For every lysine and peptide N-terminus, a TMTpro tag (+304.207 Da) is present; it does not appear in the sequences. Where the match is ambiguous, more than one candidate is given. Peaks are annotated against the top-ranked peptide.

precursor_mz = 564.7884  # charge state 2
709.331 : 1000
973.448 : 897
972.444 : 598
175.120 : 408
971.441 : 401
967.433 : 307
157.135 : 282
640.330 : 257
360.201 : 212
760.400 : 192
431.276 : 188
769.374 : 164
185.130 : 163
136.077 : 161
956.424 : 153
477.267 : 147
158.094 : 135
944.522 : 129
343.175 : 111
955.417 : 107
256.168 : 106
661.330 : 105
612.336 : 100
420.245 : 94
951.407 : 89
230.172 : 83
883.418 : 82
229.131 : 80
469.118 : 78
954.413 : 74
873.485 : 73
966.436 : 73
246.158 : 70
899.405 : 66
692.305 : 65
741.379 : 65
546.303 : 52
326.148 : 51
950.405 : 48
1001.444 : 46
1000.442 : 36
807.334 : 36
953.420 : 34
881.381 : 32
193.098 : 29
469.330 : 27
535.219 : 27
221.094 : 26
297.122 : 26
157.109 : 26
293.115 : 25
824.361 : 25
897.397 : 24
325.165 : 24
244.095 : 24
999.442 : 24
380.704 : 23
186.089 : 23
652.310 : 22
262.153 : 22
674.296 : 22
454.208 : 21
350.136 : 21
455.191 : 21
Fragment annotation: 709.331 is y_6; 175.120 is y_1; 640.330 is b_3; 360.201 is y_3; 769.374 is b_4; 136.077 is immonium Y; 477.267 is b_2; 158.094 is y_1-NH3; 343.175 is y_3-NH3; 612.336 is a_3; 420.245 is b_1; 883.418 is b_5; 229.131 is y_2-NH3; 246.158 is y_2; 692.305 is y_6-NH3; 741.379 is a_4; 157.109 is y_1-H2O; 652.310 is y_5; 350.136 is internal-GYE
Peptide: DGYENAR (0.99)
Modifications: only the fixed ones
Monoisotopic mass: 1127.5532 Da
Precursor mass error: +8.0 ppm
Explained intensity: 40%
Precursor neutral mass: 1127.562 Da
Residues the ladder does not order: none

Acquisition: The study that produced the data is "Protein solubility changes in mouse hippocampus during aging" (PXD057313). Source species: Mus musculus. The study examines how protein solubility changes in the mouse hippocampus during aging, profiling soluble and insoluble protein fractions. Samples from different ages and fractions were labelled with 18-plex TMT, pooled, and fractionated by basic pH reverse phase chromatography, so each run holds all conditions. Conditions of this sample: run type: fraction series; material: hippocampus; fraction: 11. The proteins underwent trypsin digestion. Instrument: Orbitrap Exploris 480 (fragmentation by HCD).